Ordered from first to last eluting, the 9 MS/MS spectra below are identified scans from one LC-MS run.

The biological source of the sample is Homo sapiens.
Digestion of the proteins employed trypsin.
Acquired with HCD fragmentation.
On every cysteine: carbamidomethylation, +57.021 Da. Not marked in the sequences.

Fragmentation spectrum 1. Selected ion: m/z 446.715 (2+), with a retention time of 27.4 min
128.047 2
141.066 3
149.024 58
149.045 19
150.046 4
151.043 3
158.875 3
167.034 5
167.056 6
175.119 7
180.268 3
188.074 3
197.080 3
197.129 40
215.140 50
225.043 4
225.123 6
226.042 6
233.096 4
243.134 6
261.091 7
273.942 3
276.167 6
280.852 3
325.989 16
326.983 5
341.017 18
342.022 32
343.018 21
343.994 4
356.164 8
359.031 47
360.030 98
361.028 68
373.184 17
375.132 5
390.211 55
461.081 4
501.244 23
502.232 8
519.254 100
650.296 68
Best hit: ELMENTR
Confidence: secure
PTMs: none
Bonds covered: 5 of 6
Species: Homo sapiens
Fragment assignments: 519.254 = y4+; 650.296 = y5+; 390.211 = y3+; 215.140 = a2+; 501.244 = y4-H2O+; 373.184 = y3-NH3+; 356.164 = b3-H2O+; 502.232 = y4-NH3+; 175.119 = y1+; 261.091 = internal-ME; 225.123 = b2-H2O+; 243.134 = b2+; 276.167 = y2+; 375.132 = internal-MEN; 233.096 = internal-ME-CO

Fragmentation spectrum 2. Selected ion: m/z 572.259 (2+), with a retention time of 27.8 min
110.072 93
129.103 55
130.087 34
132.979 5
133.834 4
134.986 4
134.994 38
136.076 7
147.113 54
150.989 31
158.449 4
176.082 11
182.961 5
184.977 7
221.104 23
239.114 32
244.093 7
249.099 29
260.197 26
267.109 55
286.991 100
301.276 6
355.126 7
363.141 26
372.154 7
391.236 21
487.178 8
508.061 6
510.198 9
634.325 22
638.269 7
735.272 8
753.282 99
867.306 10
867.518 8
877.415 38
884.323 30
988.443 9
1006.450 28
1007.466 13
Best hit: HENEQDMLK
Confidence: secure
PTMs: none
Bonds covered: 6 of 8
Species: Homo sapiens
Fragment assignments: 753.282 = b6+; 110.072 = H immonium; 267.109 = b2+; 129.103 = y1-H2O+; 147.113 = y1+; 877.415 = y7+; 130.087 = y1-NH3+; 239.114 = a2+; 884.323 = b7+; 249.099 = b2-H2O+; 1006.450 = y8+; 260.197 = y2+; 363.141 = b3-H2O+; 634.325 = y5+; 391.236 = y3+; 867.306 = b7-NH3+; 510.198 = b4+; 988.443 = y8-H2O+; 487.178 = internal-NEQD; 735.272 = b6-H2O+; 372.154 = internal-NEQ; 244.093 = internal-EN

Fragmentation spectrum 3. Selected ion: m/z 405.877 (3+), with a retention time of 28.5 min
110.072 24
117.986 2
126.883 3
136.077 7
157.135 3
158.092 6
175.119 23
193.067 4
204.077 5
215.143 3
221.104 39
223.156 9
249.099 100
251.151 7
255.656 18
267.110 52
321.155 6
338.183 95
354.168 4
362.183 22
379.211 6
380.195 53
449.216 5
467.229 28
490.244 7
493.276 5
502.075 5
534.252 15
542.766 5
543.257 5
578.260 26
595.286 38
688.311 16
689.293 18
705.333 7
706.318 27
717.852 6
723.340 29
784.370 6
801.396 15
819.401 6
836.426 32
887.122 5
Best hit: IEHIQQEYR
Confidence: secure
PTMs: none
Bonds covered: 6 of 8
Species: Homo sapiens
Fragment assignments: 249.099 = internal-EH-H2O; 338.183 = y2+; 380.195 = b3+; 267.110 = internal-EH; 595.286 = y4+; 836.426 = y6+; 723.340 = y5+; 467.229 = y3+; 706.318 = y5-NH3+; 578.260 = y4-NH3+; 110.072 = H immonium; 175.119 = y1+; 362.183 = b3-H2O+; 223.156 = internal-HI-CO; 136.077 = Y immonium; 251.151 = internal-HI; 705.333 = y5-H2O+; 819.401 = y6-NH3+; 321.155 = y2-NH3+; 379.211 = internal-HIQ; 158.092 = y1-NH3+; 542.766 = y8-H2O++; 543.257 = y8-NH3++; 449.216 = y3-H2O+; 493.276 = b4+; 215.143 = a2+

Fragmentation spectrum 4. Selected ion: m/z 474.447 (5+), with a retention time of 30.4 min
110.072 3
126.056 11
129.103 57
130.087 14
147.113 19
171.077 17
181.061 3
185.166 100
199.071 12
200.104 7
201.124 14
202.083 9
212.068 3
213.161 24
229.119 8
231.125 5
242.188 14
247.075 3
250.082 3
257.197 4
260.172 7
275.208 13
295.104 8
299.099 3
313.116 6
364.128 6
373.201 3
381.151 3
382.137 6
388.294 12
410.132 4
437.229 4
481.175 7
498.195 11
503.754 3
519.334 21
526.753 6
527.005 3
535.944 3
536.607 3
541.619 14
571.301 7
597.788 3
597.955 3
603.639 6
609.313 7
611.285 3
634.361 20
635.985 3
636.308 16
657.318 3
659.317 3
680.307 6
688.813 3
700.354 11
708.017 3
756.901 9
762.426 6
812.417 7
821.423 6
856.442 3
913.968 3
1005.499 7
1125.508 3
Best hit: LVESNNAQIKHENEQDMLKK
Confidence: secure
PTMs: none
Bonds covered: 13 of 19
Species: Homo sapiens
Fragment assignments: 185.166 = a2+; 129.103 = y1-H2O+; 213.161 = b2+; 519.334 = y4+; 634.361 = y5+; 147.113 = y1+; 636.308 = y10++; 130.087 = y1-NH3+; 242.188 = internal-IK; 201.124 = internal-VE-CO; 275.208 = y2+; 388.294 = y3+; 700.354 = y11++; 756.901 = y12++; 202.083 = internal-SN; 229.119 = internal-VE; 812.417 = y13-NH3++; 571.301 = y14+++; 609.313 = y15+++; 200.104 = internal-AQ; 260.172 = y4++; 1005.499 = y8+; 762.426 = y6+; 437.229 = y7-H2O++; 257.197 = y2-H2O+; 856.442 = y14++; 110.072 = H immonium; 373.201 = y6-NH3++; 657.318 = b6+; 381.151 = internal-HEN; 247.075 = internal-DM

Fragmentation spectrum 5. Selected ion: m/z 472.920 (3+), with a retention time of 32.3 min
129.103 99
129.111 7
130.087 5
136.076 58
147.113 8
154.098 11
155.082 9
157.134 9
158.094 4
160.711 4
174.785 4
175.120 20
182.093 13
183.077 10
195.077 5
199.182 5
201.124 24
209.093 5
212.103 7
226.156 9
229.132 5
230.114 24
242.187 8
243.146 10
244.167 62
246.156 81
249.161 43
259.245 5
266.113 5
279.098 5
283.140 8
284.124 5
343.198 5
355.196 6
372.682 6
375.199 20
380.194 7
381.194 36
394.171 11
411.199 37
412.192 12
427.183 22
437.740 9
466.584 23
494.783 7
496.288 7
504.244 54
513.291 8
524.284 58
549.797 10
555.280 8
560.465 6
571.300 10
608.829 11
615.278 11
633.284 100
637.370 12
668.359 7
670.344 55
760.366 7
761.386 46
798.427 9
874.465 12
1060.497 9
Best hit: QATQLLKEEEAR with an M+1 precursor
Confidence: probable
PTMs: none
Bonds covered: 8 of 11
Species: Homo sapiens
Fragment assignments: 633.284 = y5+; 246.156 = y2+; 524.284 = b5-H2O+; 504.244 = y4+; 761.386 = y6+; 411.199 = b4-H2O+; 381.194 = y6++; 230.114 = internal-TQ; 466.584 = precursor-H2O+++; 175.120 = y1+; 375.199 = y3+; 182.093 = b2-H2O+; 637.370 = b6-H2O+; 874.465 = y7+; 615.278 = y5-H2O+; 608.829 = y10++; 183.077 = b2-NH3+; 549.797 = y9-NH3++; 437.740 = y7++; 242.187 = internal-LK; 283.140 = b3-H2O+; 212.103 = internal-TQ-H2O; 372.682 = y6-NH3++; 229.132 = y2-NH3+; 343.198 = internal-TQL; 284.124 = b3-NH3+; 158.094 = y1-NH3+

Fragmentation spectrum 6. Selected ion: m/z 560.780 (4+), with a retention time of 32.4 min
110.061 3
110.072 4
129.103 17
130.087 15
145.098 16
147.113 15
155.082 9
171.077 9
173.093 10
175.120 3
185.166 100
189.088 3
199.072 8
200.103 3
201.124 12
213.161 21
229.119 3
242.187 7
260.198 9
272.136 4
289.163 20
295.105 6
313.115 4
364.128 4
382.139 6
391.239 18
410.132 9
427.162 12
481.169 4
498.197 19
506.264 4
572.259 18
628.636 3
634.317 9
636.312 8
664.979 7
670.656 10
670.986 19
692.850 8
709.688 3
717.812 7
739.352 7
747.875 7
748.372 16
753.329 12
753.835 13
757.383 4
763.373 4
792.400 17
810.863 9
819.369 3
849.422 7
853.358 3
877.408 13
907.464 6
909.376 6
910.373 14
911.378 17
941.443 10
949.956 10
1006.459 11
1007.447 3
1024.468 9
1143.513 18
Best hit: LVESNNAQIKHENEQDMLK
Confidence: secure
PTMs: none
Bonds covered: 16 of 18
Species: Homo sapiens
Fragment assignments: 185.166 = a2+; 213.161 = b2+; 572.259 = y9++; 391.239 = y3+; 1143.513 = y9+; 792.400 = y13++; 129.103 = y1-H2O+; 748.372 = y12-NH3++; 130.087 = y1-NH3+; 147.113 = y1+; 877.408 = y7+; 201.124 = internal-VE-CO; 1006.459 = y8+; 949.956 = y16++; 941.443 = y16-NH3++; 260.198 = y2+; 634.317 = y5+; 692.850 = y11++; 636.312 = y10++; 242.187 = y2-H2O+; 747.875 = y12-H2O++; 849.422 = y14++; 506.264 = y4+; 110.072 = H immonium; 763.373 = y6+; 229.119 = internal-VE; 200.103 = internal-AQ; 709.688 = y18+++

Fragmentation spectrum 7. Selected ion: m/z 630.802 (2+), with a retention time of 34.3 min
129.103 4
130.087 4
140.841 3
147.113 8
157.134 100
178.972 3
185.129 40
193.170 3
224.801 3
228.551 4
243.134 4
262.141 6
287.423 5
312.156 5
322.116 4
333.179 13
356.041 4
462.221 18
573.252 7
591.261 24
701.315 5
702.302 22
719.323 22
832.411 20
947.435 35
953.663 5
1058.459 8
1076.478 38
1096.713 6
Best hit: ALQ(+0.98)DLQEEADK
Confidence: secure
PTMs: deamidation on Q3
Bonds covered: 9 of 10
Species: Homo sapiens
Fragment assignments: 157.134 = a2+; 185.129 = b2+; 1076.478 = y9+; 947.435 = y8+; 591.261 = y5+; 702.302 = y6-NH3+; 719.323 = y6+; 832.411 = y7+; 462.221 = y4+; 333.179 = y3+; 147.113 = y1+; 1058.459 = y9-H2O+; 573.252 = y5-H2O+; 262.141 = y2+; 701.315 = y6-H2O+; 130.087 = y1-NH3+; 129.103 = y1-H2O+; 243.134 = internal-LQ(+0.98)

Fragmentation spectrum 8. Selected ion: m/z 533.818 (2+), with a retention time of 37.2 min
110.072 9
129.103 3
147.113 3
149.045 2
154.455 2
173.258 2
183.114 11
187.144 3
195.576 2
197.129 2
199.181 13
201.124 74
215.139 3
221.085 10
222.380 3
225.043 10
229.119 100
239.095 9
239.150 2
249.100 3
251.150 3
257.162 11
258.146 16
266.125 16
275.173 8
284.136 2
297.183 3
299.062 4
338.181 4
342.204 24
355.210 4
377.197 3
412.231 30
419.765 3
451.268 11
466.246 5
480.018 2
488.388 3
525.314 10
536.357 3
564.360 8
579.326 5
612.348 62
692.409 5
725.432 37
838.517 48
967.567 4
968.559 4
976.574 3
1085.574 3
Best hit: VELLSIHQK
Confidence: secure
PTMs: none
Bonds covered: 8 of 8
Species: Homo sapiens
Fragment assignments: 229.119 = b2+; 201.124 = a2+; 612.348 = y5+; 838.517 = y7+; 725.432 = y6+; 412.231 = y3+; 342.204 = b3+; 266.125 = internal-HQ; 258.146 = y2-NH3+; 257.162 = y2-H2O+; 451.268 = internal-LSIH; 525.314 = y4+; 110.072 = H immonium; 275.173 = y2+; 466.246 = internal-SIHQ; 967.567 = y8+; 338.181 = internal-SIH; 129.103 = y1-H2O+; 251.150 = internal-IH; 419.765 = y7++; 147.113 = y1+

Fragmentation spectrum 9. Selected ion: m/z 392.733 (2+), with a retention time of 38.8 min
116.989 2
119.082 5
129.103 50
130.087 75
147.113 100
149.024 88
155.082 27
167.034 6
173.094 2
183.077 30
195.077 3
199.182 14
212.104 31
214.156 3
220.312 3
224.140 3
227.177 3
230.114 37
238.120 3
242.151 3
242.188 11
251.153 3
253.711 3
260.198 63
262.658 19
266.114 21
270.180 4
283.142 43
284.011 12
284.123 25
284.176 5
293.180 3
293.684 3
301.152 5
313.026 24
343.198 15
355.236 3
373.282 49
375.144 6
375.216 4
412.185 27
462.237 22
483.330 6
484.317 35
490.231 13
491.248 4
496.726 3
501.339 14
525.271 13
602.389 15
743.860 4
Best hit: (-17.03)-QATQLLK
Confidence: secure
PTMs: cyclisation to pyroglutamate on the N-terminus
Bonds covered: 5 of 6
Species: Homo sapiens
Fragment assignments: 147.113 = y1+; 130.087 = y1-NH3+; 260.198 = y2+; 129.103 = y1-H2O+; 373.282 = y3+; 283.142 = internal-ATQ-H2O; 230.114 = internal-TQ; 484.317 = y4-NH3+; 212.104 = internal-TQ-H2O; 183.077 = b2+; 412.185 = b4+; 155.082 = a2+; 284.123 = b3+; 266.114 = b3-H2O+; 602.389 = y5+; 343.198 = internal-TQL; 199.182 = internal-LL-CO; 501.339 = y4+; 525.271 = b5+; 242.188 = y2-H2O+; 483.330 = y4-H2O+; 301.152 = internal-ATQ; 355.236 = internal-QLL; 242.151 = internal-QL; 227.177 = internal-LL; 214.156 = internal-QL-CO; 173.094 = internal-AT